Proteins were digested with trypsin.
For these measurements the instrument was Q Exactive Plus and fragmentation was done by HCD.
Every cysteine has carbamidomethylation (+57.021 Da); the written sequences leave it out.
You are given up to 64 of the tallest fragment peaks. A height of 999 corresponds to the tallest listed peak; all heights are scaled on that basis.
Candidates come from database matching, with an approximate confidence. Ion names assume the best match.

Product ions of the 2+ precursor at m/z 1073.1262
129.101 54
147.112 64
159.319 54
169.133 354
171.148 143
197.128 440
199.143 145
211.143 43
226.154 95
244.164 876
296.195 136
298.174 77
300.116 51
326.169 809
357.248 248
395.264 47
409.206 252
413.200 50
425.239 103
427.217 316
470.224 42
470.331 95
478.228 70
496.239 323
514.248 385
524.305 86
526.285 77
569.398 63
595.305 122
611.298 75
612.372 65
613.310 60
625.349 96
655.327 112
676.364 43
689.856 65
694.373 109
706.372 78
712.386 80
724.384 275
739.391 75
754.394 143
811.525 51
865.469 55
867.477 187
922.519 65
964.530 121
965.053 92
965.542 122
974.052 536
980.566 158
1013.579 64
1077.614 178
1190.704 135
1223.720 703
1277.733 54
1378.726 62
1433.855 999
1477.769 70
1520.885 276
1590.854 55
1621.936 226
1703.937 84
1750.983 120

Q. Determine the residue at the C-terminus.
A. Lysine (K)

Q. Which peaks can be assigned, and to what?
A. 129.101 -> y1-H2O; 147.112 -> y1; 169.133 -> VP-CO internal; 171.148 -> a2; 197.128 -> VP internal; 199.143 -> b2; 211.143 -> PI internal; 226.154 -> y2-H2O; 244.164 -> y2; 296.195 -> b3; 298.174 -> SPI internal; 326.169 -> PVE internal; 357.248 -> y3; 395.264 -> b4; 413.200 -> PLSD internal; 425.239 -> VPVE internal; 427.217 -> PVET internal; 470.331 -> y4; 514.248 -> PVETS internal; 524.305 -> b5; 526.285 -> PLSDL internal; 569.398 -> y5; 611.298 -> PVETSP internal; 625.349 -> b6; 655.327 -> PLSDLE internal; 694.373 -> b7-H2O; 712.386 -> b7; 811.525 -> y7; 867.477 -> y16-NH3++; 922.519 -> b9; 965.053 -> y18-H2O++; 965.542 -> y18-NH3++; 974.052 -> y18++; 1013.579 -> y9; 1223.720 -> y11; 1433.855 -> y13; 1520.885 -> y14; 1621.936 -> y15; 1750.983 -> y16

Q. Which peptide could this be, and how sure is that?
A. VVPVETSPIPLSDLEVIIPK
Probability: 0.99

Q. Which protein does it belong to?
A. RNA-binding S4 domain-containing protein (Mp_7g17000, A0AAF6C0M4), residues 213 to 232 (not unique: other genes encoding it, 1).

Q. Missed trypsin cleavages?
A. Missed cleavages: none.